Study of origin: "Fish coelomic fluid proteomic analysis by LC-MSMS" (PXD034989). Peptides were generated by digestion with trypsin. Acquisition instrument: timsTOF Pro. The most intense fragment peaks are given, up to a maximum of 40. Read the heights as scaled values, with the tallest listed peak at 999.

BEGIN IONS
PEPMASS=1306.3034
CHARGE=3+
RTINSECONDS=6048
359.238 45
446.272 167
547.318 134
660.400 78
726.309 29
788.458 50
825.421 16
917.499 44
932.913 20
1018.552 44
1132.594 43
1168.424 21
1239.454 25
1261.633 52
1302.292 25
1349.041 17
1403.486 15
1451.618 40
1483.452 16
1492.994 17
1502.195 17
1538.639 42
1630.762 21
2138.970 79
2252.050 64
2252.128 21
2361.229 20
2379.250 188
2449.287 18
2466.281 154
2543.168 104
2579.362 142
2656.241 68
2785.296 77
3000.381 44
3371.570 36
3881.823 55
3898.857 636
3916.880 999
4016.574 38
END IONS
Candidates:
* MPYGC[Carbamidomethyl]GEQNMAVLSPNIYILQYLENTEQLTSAIR | 98%
Chemical formula: C171H270N44O55S3
Calculated monoisotopic mass: 3915.8845 Da
Share of listed intensity explained: 73%
Bond coverage: 17 of 33
Precursor neutral mass: 3915.888 Da
Fragment annotation: 359.24 [y3+], 446.27 [y4+], 547.32 [y5+], 660.40 [y6+], 788.46 [y7+], 917.50 [y8+], 1018.55 [y9+], 1132.59 [y10+], 1168.42 [b10+], 1239.45 [b11+], 1261.63 [y11+], 1451.62 [b13+], 1538.64 [b14+], 2138.97 [b19+], 2252.05 [b20+], 2361.23 [y20-H2O+], 2379.25 [y20+], 2466.28 [y21+], 2543.17 [b22+], 2579.36 [y22+], 2656.24 [b23+], 2785.30 [b24+], 3000.38 [b26+], 3916.88 [precursor+]